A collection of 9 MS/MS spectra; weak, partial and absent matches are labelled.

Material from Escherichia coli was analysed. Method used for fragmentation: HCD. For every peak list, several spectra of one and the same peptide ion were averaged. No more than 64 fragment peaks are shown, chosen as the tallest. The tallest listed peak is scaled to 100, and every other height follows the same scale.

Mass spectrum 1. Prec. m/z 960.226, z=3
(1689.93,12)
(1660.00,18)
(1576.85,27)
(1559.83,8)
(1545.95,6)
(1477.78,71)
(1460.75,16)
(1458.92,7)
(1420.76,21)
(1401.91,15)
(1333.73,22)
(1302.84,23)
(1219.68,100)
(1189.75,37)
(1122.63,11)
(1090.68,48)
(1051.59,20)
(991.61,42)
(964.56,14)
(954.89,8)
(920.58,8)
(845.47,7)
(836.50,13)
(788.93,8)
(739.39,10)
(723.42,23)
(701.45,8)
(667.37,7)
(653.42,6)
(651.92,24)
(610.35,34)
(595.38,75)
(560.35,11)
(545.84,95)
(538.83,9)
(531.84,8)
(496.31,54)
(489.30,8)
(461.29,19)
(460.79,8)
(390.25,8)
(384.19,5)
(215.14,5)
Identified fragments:
y3 +SKR	390.25
y4 +A	461.29
y5 +V	560.35
y6 +Y	723.42
y7 +I	836.50
y8 +Q	964.56
y9 +S	1051.59
y10 +A	1122.63
y11 +P	1219.68
y11^2	610.35
y12 +N	1333.73
y12^2	667.37
y13 +S	1420.76
y14 +G	1477.78
y14^2	739.39
y15 +V	1576.85
y15^2	788.93
y16 +L	1689.93
y16^2	845.47
b7	653.42
b10 +PGL	920.58
b10^2	460.79
b11 +A	991.61
b11^2	496.31
b12 +V	1090.68
b12^2	545.84
b13 +V	1189.75
b13^2	595.38
b14 +L	1302.84
b14^2	651.92
b15 +V	1401.91
b15^2	701.45
b16 +G	1458.92
b17 +S	1545.95
b18 +N	1660.00
y14-17	1460.75
y15-17	1559.83
PASQ internal	384.19
Plausible peptides:
* IAAGLRAPGLAVVLVGSNPASQIYVASKR (99%)
Mods: none
From protein: Bifunctional protein FolD (folD, P24186)
Residues: 27-55

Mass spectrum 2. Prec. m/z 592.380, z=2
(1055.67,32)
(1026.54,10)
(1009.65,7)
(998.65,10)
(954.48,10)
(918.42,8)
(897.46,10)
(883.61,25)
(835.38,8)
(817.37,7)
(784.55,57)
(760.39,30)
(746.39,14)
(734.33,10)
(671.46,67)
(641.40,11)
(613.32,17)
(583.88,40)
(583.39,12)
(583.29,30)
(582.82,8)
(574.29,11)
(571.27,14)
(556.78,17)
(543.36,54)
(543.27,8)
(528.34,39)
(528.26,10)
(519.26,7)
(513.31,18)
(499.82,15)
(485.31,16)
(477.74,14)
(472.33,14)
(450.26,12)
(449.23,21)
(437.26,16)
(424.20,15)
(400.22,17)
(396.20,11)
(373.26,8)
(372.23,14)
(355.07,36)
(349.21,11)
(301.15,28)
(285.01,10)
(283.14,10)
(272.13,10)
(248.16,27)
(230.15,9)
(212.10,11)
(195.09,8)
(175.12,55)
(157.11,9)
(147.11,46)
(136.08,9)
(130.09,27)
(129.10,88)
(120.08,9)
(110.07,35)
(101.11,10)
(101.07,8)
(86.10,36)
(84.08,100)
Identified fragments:
y1 +R	175.12
y3 +VV	373.26
y4 +V	472.33
y5 +A	543.36
y6 +K	671.46
y7 +L	784.55
y8 +V	883.61
y9 +D	998.65
y9^2	499.82
y10 +G	1055.67
y10^2	528.34
b3 +KGD	301.15
b4 +V	400.22
b5 +L	513.31
b6 +K	641.40
b10	1009.65
y1-18	157.11
b3-18	283.14
a1	101.11
a4	372.23
a5	485.31
precursor-17^2	583.88
GDV internal	272.13
imm(K-17)	84.08
imm(L/I)	86.10
Plausible peptides:
* KGDVLKAVVVR (99%)
Mods: none
From protein: Large ribosomal subunit protein uL14 (rplN, P0ADY3)
Residues: 54-64

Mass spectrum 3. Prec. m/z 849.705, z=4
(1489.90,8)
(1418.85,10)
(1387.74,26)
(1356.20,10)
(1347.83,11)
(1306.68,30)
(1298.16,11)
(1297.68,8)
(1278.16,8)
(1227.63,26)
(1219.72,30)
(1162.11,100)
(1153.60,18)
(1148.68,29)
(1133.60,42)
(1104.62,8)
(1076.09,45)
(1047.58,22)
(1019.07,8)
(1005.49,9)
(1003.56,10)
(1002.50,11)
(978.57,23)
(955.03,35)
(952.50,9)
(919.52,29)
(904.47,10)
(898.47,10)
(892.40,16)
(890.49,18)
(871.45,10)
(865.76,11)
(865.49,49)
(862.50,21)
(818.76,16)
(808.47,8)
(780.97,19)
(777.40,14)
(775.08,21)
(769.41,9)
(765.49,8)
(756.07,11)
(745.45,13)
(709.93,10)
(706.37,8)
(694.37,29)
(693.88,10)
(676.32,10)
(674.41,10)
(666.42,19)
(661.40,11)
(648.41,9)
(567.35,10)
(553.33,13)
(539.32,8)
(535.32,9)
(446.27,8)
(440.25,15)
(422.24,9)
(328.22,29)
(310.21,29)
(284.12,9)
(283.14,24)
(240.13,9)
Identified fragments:
y4	446.27
y6 +SK	661.40
y7 +F	808.47
y8 +G	865.49
y9 +I	978.57
y11 +GL	1148.68
y12 +A	1219.72
y13^2 +K	674.41
y14 +A	1418.85
y14^2	709.93
y15^2 +A	745.45
y16^2 +A	780.97
y17^2 +Y	862.50
b3 +IIT	328.22
y24-18^2	1153.60
y27-18^2	1298.16
b3-18	310.21
b6-18	567.35
b7-18	666.42
b8-18	765.49
b13-17	1227.63
Plausible peptides:
* IITIGSVVGTMGN[Deamidated]GGQAN[Deamidated]YAAAKAGLIGFSKSLAR (70%)
* IITIGSVVGTMGN[Deamidated]GGQ[Deamidated]ANYAAAKAGLIGFSKSLAR (20%)
Same sequence; the site is what is uncertain.
From protein: 3-oxoacyl-[acyl-carrier-protein] reductase FabG (fabG, P0AEK2)
Residues: 133-167

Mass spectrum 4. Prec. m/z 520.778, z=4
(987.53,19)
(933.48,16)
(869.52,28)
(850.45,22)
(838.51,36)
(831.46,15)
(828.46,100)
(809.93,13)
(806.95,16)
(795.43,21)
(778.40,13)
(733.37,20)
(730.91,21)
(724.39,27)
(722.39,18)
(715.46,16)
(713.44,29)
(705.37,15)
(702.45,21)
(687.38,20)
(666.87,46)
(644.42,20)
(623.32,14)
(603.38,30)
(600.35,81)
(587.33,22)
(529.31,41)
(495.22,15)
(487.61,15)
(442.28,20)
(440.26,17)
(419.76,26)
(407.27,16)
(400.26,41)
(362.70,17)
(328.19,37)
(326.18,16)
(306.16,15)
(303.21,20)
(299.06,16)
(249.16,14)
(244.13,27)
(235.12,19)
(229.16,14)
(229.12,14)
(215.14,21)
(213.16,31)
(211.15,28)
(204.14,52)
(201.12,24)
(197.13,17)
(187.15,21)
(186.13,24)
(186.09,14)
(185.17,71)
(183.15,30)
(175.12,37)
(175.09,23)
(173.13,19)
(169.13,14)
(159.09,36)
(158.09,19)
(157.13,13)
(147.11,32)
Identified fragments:
y1 +K	147.11
y2 +G	204.14
y3 +V	303.21
y4 +H	440.26
y6 +HF	724.39
y6^2	362.70
y7 +A	795.43
y14^2	809.93
y2-18	186.13
y7-17	778.40
imm(W)	159.09
Plausible peptides:
* KFWPHDFTLLAHFHVGK (99%)
Mods: none

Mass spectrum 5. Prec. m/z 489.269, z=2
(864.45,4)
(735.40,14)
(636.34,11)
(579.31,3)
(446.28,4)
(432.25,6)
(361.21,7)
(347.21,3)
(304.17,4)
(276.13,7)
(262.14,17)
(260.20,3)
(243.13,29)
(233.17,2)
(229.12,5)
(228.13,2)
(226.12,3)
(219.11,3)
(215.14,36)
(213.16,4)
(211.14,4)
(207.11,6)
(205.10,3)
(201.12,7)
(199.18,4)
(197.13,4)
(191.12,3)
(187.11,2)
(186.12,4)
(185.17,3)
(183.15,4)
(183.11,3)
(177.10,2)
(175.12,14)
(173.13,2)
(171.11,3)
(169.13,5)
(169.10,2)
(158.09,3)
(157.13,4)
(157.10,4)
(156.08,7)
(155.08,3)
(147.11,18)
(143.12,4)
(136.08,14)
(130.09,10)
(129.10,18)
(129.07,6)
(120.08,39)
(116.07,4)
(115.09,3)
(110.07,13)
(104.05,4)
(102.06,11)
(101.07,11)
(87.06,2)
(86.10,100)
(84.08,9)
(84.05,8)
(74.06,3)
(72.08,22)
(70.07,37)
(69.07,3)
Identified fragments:
y1 +K	147.11
y2 +D	262.14
y3 +V	361.21
y4 +A	432.25
y5 +F	579.31
y6 +G	636.34
y7 +V	735.40
y8 +E	864.45
b2 +IE	243.13
y1-18	129.10
y1-17	130.09
a2	215.14
AV-28 internal	143.12
VG internal	157.10
AV internal	171.11
GF-28 internal	177.10
FA-28 internal	191.12
EV-28 internal	201.12
GF internal	205.10
FA internal	219.11
EV internal	229.12
GFA internal	276.13
VGF internal	304.17
imm(V)	72.08
imm(E-18)	84.05
imm(K-17)	84.08
imm(L/I)	86.10
imm(E)	102.06
imm(F)	120.08
Plausible peptides:
* IEVGFAVDK (99%)
Mods: none
From protein: Sensor histidine kinase CpxA (cpxA, P0AE82)
Residues: 369-377

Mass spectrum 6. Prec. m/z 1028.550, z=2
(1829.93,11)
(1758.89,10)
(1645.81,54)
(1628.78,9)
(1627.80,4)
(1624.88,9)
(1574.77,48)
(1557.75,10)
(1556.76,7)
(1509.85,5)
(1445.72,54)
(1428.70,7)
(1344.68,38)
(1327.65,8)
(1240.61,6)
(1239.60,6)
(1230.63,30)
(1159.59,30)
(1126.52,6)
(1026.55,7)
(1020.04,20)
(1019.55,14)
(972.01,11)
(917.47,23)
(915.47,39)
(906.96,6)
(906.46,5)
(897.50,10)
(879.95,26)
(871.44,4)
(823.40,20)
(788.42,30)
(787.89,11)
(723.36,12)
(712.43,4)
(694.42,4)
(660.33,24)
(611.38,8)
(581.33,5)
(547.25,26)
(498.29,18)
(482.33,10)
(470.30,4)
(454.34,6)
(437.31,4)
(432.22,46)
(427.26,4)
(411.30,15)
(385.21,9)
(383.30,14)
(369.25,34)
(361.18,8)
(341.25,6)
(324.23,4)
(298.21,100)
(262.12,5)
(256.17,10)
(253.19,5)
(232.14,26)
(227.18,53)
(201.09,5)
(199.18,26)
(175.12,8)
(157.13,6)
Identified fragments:
y1 +R	175.12
y2 +G	232.14
y3 +E	361.18
y4 +A	432.22
y5 +D	547.25
y6 +L	660.33
y7 +K	788.42
y8 +E	917.47
y10 +EL	1159.59
y11 +A	1230.63
y12 +N	1344.68
y13 +T	1445.72
y13^2	723.36
y14 +E	1574.77
y14^2	787.89
y15 +A	1645.81
y15^2	823.40
y16 +L	1758.89
y16^2	879.95
y17 +A	1829.93
y17^2	915.47
y18^2 +L	972.01
b2 +IL	227.18
b3 +A	298.21
b4 +L	411.30
b5 +A	482.33
b6 +E	611.38
b7 +T	712.43
b9 +NA	897.50
b10 +E	1026.55
b14	1509.85
b15 +D	1624.88
y12-17	1327.65
y13-17	1428.70
y14-18	1556.76
y14-17	1557.75
y15-18	1627.80
y15-17	1628.78
y16-17^2	871.44
y17-18^2	906.46
y17-17^2	906.96
b7-18	694.42
a2	199.18
a4	383.30
a5	454.34
precursor-18^2	1019.55
precursor-17^2	1020.04
AE internal	201.09
ALA internal	256.17
LALA internal	369.25
ALAE internal	385.21
Plausible peptides:
* ILALAETNAELEKLDAEGR (99%)
Mods: none
From protein: Phosphoadenosine 5'-phosphosulfate reductase (cysH, P17854)
Residues: 18-36

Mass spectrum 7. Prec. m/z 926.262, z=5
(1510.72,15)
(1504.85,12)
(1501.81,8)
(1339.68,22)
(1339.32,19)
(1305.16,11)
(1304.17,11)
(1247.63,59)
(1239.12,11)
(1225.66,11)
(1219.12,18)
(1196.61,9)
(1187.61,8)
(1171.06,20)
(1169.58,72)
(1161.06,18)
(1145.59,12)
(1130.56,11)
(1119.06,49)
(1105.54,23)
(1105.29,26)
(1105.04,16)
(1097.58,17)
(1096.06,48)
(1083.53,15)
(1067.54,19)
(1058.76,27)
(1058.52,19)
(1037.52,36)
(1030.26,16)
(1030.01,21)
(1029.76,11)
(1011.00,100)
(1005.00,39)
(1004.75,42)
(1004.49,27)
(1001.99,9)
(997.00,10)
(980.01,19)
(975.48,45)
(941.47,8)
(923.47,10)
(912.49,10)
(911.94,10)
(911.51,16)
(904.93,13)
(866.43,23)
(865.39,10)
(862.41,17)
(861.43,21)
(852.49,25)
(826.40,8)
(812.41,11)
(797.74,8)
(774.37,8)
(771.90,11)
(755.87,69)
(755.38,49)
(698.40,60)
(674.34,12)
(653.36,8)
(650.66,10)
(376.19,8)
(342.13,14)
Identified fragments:
y6	698.40
y8 +NV	911.51
y11 +EGK	1225.66
y13 +YL	1501.81
y15^2 +DD	866.43
y17^2 +NI	980.01
y18^2 +D	1037.52
y19^2 +Y	1119.06
y20^2 +T	1169.58
y21^2 +V	1219.12
y22^2 +G	1247.63
y23^2 +L	1304.17
y24^2 +A	1339.68
b9	941.47
b14^2	755.38
b16^2 +PD	861.43
b18^2 +EV	975.48
b18^3	650.66
b19^2 +A	1011.00
b19^3	674.34
b20^2 +L	1067.54
b21^2 +G	1096.06
b22^2 +V	1145.59
b23^3 +T	797.74
b28^3	1004.49
y20-17^2	1161.06
y22-17^2	1239.12
b19-18^2	1001.99
b23-17^2	1187.61
PDE internal	342.13
b14^2+i	755.87
Plausible peptides:
* KAPTADLEDDRPSLPDEVALGVTYDNIDDYLEGKNVPQQVAR (90%)
Mods: none
From protein: NH(3)-dependent NAD(+) synthetase (nadE, P18843)
Residues: 208-249

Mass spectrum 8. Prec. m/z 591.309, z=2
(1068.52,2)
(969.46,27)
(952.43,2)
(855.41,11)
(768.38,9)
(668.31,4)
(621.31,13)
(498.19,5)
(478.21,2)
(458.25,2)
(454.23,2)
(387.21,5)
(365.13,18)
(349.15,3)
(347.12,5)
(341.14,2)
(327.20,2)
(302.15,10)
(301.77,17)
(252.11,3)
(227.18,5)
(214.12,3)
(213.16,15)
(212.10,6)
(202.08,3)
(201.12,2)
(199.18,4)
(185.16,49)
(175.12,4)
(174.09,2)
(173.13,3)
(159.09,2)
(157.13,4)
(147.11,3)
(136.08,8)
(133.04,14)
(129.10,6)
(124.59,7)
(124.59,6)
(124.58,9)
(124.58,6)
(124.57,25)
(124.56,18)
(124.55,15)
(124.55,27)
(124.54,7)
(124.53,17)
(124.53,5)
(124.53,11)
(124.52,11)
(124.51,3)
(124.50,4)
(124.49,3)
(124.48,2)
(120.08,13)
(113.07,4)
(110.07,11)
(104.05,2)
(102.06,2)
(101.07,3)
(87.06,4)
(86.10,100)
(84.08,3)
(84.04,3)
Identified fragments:
y2 +PW	302.15
y3 +R	458.25
y4 +Y	621.31
y5 +F	768.38
y6 +S	855.41
y7 +N	969.46
y8 +V	1068.52
b2 +IV	213.16
b3 +N	327.20
y7-17	952.43
a2	185.16
NS-28 internal	174.09
NS internal	202.08
VN internal	214.12
NSF internal	349.15
imm(L/I)	86.10
imm(N)	87.06
imm(F)	120.08
imm(Y)	136.08
imm(W)	159.09
Plausible peptides:
* IVNSFYRPW (99%)
Mods: none
From protein: Inner membrane transport permease YhhJ (yhhJ, P0AGH1)
Residues: 66-74

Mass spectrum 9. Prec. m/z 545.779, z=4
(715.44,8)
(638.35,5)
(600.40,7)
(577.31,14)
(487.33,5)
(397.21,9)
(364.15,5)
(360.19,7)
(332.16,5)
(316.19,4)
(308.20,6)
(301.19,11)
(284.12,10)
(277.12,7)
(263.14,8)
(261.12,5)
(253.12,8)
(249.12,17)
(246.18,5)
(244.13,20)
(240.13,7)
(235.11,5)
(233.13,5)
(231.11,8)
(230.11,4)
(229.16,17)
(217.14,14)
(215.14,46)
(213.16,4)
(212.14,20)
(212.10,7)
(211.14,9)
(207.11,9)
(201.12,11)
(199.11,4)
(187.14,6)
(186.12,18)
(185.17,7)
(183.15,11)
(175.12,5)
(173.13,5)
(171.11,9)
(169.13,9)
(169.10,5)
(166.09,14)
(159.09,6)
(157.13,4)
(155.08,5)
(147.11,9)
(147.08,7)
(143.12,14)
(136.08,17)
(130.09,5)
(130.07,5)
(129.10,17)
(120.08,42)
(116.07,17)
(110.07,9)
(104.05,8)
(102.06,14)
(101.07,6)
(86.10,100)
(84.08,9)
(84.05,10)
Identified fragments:
y1 +K	147.11
y3 +PG	301.19
y4^2 +K	215.14
y1-18	129.10
y1-17	130.09
y2-18	186.12
a2	217.14
GEP internal	284.12
PYA internal	332.16
SEF internal	364.15
imm(E-18)	84.05
imm(K-17)	84.08
imm(L/I)	86.10
imm(E)	102.06
imm(M)	104.05
imm(F)	120.08
imm(Y)	136.08
Plausible peptides:
* IMLDGEPYAVEASEFVKPGK (60%)
* anything else (40%)